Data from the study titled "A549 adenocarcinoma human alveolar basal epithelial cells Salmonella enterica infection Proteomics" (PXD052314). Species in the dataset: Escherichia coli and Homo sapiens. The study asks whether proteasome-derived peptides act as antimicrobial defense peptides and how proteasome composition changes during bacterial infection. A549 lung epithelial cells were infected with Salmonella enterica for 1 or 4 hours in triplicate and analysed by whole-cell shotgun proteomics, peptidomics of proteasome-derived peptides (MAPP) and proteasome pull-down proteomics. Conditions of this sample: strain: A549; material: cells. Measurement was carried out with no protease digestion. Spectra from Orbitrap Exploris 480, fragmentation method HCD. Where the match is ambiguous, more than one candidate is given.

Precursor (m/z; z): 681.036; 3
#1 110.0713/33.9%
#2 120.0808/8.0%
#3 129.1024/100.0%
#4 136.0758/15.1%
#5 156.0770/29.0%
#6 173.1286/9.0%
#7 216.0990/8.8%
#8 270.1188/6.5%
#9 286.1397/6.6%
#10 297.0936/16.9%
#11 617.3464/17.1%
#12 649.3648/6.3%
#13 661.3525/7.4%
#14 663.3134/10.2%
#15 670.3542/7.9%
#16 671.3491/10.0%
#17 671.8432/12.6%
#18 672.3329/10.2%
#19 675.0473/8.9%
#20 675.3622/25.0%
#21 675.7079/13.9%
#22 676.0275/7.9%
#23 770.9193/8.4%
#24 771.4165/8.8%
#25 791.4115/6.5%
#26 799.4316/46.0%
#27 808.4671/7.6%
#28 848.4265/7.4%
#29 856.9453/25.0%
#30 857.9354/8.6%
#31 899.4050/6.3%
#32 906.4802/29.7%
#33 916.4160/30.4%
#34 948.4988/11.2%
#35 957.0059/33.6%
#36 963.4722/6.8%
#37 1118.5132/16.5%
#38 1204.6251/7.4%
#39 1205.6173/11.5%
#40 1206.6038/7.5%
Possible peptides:
- KTVDGPSGKLWRDGRGALQ: good, 90%
Calculated monoisotopic mass: 2040.0865 Da
Backbone bonds with an ion: 5 of 18
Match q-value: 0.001
Neutral mass: 2040.086 Da
Order not fixed by the main ion series: P6-Q19
Ion assignments: y14^2 at 770.92 | y15^2 at 799.43 | y16^2 at 856.95 | y17^2 at 906.48 | y18^2 at 957.01 | y16-NH3^2 at 848.43 | y18-NH3^2 at 948.50 | prec-NH3^3 at 675.36 | y14^2 M+1 at 771.42